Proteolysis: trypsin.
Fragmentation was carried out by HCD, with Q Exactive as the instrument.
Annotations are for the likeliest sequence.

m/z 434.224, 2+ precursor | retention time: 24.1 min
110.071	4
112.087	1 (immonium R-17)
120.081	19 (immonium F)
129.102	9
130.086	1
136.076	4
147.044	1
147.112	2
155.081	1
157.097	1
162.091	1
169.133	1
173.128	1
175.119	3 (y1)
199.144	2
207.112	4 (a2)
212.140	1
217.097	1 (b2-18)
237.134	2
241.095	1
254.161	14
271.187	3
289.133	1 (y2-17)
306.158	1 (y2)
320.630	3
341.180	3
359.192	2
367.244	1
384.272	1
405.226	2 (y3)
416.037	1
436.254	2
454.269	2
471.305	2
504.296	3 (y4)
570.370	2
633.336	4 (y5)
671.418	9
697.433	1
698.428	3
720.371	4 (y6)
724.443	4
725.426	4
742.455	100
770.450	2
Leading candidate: FSEVVMR
Confidence in the match: high
Modified residues: none | Chemical formula: C38H62N10O11S | Monoisotopic mass: 866.4320 Da | Matched intensity: 19% | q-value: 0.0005 | Residues the ladder does not order: none